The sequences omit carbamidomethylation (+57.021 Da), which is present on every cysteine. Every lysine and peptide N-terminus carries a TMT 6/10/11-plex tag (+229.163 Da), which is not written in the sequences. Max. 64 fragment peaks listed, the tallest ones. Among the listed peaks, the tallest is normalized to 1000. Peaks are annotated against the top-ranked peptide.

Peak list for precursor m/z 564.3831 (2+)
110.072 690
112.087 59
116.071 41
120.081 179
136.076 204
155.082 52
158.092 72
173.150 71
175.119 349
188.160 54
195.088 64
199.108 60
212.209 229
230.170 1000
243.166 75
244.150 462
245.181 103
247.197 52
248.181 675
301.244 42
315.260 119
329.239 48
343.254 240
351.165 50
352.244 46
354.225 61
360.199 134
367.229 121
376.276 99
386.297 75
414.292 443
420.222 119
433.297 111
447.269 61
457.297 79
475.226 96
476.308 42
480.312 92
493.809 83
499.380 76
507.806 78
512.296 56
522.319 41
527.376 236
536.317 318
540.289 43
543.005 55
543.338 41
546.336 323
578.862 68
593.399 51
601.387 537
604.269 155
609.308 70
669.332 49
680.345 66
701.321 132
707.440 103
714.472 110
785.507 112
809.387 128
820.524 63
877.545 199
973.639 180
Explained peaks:
mz,ion
376.276,y1 +K
433.297,y2 +G
601.387,y4 +PA
714.472,y5 +L
785.507,y6 +A
343.254,b1 +L
414.292,b2 +A
527.376,b3 +L
315.260,a1
386.297,a2
499.380,a3
230.170,intact tag
Best hit: LALPAGK
Chance of being right: 0.98
PTMs: only the fixed ones; Chemical formula: C47[13C]8H96N10[15N]2O12; Mass error: +3.3 ppm; Cleavages seen: 5 of 6; Stretches of unproven order: P4-A5
Further peaks fit a co-eluting peptide: HILNLGHGILPGTPEDNAR (4+), giving y1 175.119, y3 360.199, y4 475.226, b2 480.312, b3 593.399, y5 604.269, y6 701.321, b4 707.440, b5 820.524, b6 877.545

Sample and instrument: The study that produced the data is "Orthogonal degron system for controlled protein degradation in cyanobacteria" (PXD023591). The sample under study is from Synechococcus elongatus PCC 7942 = FACHB-805. Peptides were produced with trypsin as the protease.